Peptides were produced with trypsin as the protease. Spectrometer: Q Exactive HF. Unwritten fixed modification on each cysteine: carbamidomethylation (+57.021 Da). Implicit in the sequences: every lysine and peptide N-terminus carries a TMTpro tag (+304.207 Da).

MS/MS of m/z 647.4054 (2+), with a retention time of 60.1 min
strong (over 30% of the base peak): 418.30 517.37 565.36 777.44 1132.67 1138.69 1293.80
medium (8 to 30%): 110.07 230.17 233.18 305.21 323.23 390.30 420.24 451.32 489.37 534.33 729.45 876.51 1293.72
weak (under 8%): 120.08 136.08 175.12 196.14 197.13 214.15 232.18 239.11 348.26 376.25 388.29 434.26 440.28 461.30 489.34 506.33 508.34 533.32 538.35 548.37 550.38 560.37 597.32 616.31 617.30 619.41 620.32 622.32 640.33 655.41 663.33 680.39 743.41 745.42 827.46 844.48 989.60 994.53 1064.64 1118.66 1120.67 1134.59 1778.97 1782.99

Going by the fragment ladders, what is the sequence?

With a charge of 2+, the precursor at m/z 647.4054 amounts to 1292.796 Da as a neutral molecule.

y series read C-terminus first; origin at water plus a proton (19.018):
y1 451.32: +432.30 = K(+304.21)
y2 508.34: +57.02 = G
y3 565.36: +57.02 = G
y4 680.39: +115.03 = D
y5 777.44: +97.05 = P
y6 876.51: +99.07 = V
What remains between the final y ion and the whole peptide (MH+)? 417.29 = L/I with the terminal +304.21

b series (read from the N-terminus; start 1.007, a proton):
b1 418.30: +417.29 = L/I with the terminal +304.21
b2 517.37: +99.07 = V
b4 729.45: +212.08 = a gap consistent with D + P
What remains between the final b ion and the whole peptide (MH+, less water)? 546.34 = a gap consistent with K(+304.21) + N

It matches LVPDGGK, which is 1292.795 Da by calculation. Caveat: nothing in these steps tells L from I.

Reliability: very strong
Fragment annotation: intact tag at 305.21, a1 at 390.30, b1 at 418.30, y1 at 451.32, a2 at 489.37, y2 at 508.34, b2 at 517.37, y3 at 565.36, y4 at 680.39, b4 at 729.45, y5 at 777.44, y6 at 876.51, parent at 1293.80